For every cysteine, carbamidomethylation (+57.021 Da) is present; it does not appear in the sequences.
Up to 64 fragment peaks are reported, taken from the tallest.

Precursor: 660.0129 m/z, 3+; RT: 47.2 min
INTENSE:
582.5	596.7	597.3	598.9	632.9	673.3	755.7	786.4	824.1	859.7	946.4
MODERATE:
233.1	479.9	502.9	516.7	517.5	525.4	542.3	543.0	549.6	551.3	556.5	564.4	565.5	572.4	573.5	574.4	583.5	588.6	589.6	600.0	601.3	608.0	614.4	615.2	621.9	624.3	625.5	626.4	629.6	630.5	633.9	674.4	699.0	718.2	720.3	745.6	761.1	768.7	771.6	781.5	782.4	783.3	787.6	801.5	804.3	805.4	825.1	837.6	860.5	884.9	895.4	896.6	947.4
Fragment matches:
673.3 y7
786.4 y8 +L
946.4 y9 +C
542.3 y10(2+) +H
598.9 y11(2+) +L
699.0 y13(2+) +AE
755.7 y14(2+) +L
824.1 y15(2+) +H
859.7 y16(2+) +A
782.4 b7
895.4 b8 +L
516.7 b9(2+) +H
596.7 b10(2+) +C
837.6 b15(2+)
233.1 a2
582.5 b16(3+) or b5
674.4 y7 M+1
783.3 b7 M+1
787.6 y8 M+1
947.4 y9 M+1
Likeliest peptide: M[Oxidation]IAHLAELHCLPSALASK, near certain, 99%
Elemental formula: C86H144N24O25S2
Intensity explained: 50%
Backbone bonds with an ion: 10 of 17
Species: Trypanosoma cruzi
Order not shown by the fragments: M1-I2, A6-E7, P12-L15, A16-K18

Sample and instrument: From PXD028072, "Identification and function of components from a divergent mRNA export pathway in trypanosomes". Biological source: Trypanosoma cruzi Dm28c. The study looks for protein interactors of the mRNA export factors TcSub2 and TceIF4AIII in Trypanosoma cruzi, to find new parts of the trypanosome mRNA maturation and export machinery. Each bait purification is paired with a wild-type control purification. Sample details: strain: Dm28c; genotype: wild type. Digest: trypsin. MS instrument: LTQ Orbitrap XL ETD. Low-resolution MS/MS; allow 0.5 m/z on fragment masses.